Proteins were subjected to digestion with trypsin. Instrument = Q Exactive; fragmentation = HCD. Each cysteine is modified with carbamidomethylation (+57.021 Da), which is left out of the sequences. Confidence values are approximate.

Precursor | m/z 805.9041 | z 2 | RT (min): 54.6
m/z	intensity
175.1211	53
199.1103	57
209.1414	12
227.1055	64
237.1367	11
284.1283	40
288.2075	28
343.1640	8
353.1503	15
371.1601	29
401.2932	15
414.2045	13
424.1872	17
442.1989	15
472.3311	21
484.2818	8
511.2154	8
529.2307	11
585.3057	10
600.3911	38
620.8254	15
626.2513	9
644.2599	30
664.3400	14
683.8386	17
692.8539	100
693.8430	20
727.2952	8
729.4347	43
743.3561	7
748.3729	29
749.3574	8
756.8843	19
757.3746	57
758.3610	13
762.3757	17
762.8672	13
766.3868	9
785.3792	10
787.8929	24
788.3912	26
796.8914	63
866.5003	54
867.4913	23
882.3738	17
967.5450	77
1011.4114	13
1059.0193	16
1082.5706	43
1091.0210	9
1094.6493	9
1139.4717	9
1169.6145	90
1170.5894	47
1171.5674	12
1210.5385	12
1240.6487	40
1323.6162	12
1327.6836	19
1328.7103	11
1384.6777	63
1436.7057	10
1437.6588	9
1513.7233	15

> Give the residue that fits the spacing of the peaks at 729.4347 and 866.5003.
The spacing comes out at 137.0656. That corresponds to histidine (H), residue mass 137.0589.

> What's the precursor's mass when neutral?
Computed: 1609.794 Da. Method: (m/z − 1.00728) × 2.

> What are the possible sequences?
#1 PEGSASDTHEQAILR	high, 99%

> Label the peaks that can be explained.
175.1211	y1
199.1103	a2
227.1055	b2
284.1283	b3
288.2075	y2
343.1640	a4
353.1503	b4-H2O
371.1601	b4
401.2932	y3
414.2045	a5
424.1872	b5-H2O
442.1989	b5
472.3311	y4
484.2818	y8^2
511.2154	b6-H2O
529.2307	b6
585.3057	y10^2
600.3911	y5
620.8254	y11^2
626.2513	b7-H2O
644.2599	b7
664.3400	y12^2
683.8386	y13-H2O^2
692.8539	y13^2
727.2952	b8-H2O
729.4347	y6
748.3729	y14-H2O^2
757.3746	y14^2
796.8914	precursor-H2O^2
866.5003	y7
882.3738	b9
967.5450	y8
1011.4114	b10
1082.5706	y9
1139.4717	b11
1169.6145	y10
1240.6487	y11
1327.6836	y12